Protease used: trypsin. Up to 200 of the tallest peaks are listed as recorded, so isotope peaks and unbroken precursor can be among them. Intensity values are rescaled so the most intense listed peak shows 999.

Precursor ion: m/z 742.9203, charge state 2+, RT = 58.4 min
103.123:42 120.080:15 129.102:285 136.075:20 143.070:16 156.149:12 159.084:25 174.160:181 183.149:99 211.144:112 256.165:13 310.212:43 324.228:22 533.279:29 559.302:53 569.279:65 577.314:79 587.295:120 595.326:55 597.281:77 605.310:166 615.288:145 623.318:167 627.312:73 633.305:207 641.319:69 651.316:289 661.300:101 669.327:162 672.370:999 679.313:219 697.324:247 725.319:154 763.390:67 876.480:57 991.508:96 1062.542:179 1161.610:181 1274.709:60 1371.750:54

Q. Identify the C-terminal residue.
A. Arginine (R).

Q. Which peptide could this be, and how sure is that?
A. IPIVADLSSDVLSR (confidence 99%)

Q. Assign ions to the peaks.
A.
763.390 → y7+
876.480 → y8+ +L
991.508 → y9+ +D
1062.542 → y10+ +A
1161.610 → y11+ +V
1371.750 → y13+ +PI
211.144 → b2+ +IP
324.228 → b3+ +I
183.149 → a2+

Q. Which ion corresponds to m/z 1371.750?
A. Peak m/z 1371.750 -> y13+: the last 13 residues (PIVADLSSDVLSR), charge 1+.

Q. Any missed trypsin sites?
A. Missed cleavages: none.

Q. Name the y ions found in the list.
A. y7, y8, y9, y10, y11 and y13.

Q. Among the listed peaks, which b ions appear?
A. b2 and b3.